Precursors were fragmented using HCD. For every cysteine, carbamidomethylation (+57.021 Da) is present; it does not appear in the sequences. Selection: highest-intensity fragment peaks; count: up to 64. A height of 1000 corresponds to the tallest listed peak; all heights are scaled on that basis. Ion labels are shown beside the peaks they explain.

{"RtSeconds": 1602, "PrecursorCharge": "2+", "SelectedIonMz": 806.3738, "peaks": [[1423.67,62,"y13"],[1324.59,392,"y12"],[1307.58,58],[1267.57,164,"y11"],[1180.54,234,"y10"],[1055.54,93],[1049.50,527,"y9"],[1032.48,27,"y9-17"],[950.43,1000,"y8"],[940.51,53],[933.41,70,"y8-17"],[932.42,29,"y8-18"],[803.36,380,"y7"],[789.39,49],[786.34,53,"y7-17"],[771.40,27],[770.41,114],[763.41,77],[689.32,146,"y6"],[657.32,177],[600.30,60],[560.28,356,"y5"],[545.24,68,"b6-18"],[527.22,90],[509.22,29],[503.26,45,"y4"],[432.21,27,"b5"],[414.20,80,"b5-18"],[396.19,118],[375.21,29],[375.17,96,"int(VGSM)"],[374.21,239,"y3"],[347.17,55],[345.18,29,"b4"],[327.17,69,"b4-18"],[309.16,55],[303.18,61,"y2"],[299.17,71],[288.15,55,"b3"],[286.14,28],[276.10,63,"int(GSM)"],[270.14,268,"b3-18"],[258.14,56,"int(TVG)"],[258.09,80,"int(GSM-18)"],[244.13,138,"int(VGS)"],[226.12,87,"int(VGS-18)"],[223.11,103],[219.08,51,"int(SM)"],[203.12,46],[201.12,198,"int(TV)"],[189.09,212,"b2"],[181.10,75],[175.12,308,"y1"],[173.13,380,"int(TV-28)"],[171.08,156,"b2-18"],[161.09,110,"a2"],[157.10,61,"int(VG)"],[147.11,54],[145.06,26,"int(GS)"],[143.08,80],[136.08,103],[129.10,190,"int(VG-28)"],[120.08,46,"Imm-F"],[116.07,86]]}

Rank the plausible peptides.
STVGSMVFNEGEAQR
Chance of being right: 99%

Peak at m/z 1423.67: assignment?
The peak at m/z 1423.67 is the ion y13, which here means the last 13 residues (VGSMVFNEGEAQR), charge 1+.